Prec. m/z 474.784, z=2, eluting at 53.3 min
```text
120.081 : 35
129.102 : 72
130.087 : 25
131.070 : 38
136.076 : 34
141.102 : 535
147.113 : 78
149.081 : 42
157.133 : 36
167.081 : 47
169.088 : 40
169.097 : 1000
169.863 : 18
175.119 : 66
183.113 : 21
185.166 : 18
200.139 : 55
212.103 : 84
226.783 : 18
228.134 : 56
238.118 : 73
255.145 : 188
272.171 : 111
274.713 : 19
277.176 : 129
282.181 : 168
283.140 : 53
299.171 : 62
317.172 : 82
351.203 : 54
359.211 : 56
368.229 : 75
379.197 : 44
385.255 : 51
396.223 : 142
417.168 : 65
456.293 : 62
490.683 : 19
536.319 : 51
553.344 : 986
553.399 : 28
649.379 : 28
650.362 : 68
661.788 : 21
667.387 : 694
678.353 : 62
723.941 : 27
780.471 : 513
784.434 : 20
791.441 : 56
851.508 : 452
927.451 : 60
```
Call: PAINPALPR
Confidence in the match: 0.99
Modified residues: none; Formula: C43H73N13O11; Matched intensity: 83%; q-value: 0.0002; Measured neutral mass: 947.553 Da; Order not shown by the fragments: none
Annotation: 169.097 b2+, 553.344 y5+, 667.387 y6+, 141.102 a2+, 780.471 y7+, 851.508 y8+, 255.145 y2-NH3+, 282.181 b3+, 396.223 b4+, 277.176 y5++, 272.171 y2+, 212.103 internal NP, 368.229 y3-NH3+, 650.362 y6-NH3+, 175.119 y1+, 299.171 internal AIN, 456.293 y4+, 228.134 internal IN, 200.139 internal IN-CO, 283.140 internal NPA, 385.255 y3+, 536.319 y5-NH3+, 379.197 b4-NH3+

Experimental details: Sampled organism(s): Marchantia polymorpha. For digestion, trypsin was used. Run on Orbitrap Exploris 480, fragmented with HCD.